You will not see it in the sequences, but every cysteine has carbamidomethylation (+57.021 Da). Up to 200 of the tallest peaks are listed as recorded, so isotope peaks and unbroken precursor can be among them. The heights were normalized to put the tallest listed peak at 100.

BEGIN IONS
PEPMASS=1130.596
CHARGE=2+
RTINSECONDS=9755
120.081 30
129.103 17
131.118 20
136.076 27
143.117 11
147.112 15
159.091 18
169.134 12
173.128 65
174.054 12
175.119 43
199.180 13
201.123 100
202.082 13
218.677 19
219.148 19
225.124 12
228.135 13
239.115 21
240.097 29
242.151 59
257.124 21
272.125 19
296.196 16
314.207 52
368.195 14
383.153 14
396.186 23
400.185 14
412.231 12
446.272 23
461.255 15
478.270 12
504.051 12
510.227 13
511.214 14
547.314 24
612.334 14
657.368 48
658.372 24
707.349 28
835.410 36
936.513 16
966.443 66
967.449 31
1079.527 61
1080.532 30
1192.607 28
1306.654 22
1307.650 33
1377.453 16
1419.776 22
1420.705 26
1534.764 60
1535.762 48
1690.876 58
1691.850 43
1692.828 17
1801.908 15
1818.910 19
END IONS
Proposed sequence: SLLQQGVDLNIIMQCTGLTR (prob. 99%)
Mods: only the fixed ones; Formula: C95H166N28O31S2; Matched intensity: 61%; Backbone bonds with an ion: 14 of 19; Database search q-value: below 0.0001; Neutral mass: 2259.177 Da
Peaks accounted for:
  201.123 b(2)
  966.443 y(8)
  173.128 a(2)
  1079.527 y(9)
  1534.764 y(13)
  242.151 LQ internal
  1690.876 y(15)
  314.207 b(3)
  1535.762 y(13) iso1
  175.119 y(1)
  835.410 y(7)
  1307.650 y(11) iso1
  967.449 y(8) iso1
  1080.532 y(9) iso1
  707.349 y(6)
  1192.607 y(10)
  547.314 y(5)
  446.272 y(4)
  1306.654 y(11)
  257.124 QQ internal
  272.125 GVD internal
  1818.910 y(16)
  296.196 b(3)-H2O
  936.513 b(9)-H2O
  1801.908 y(16)-NH3
  228.135 LN internal

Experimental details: Species listed for the study: Candida albicans and Proteus mirabilis HI4320. enzyme=trypsin. Instrument = Q Exactive HF.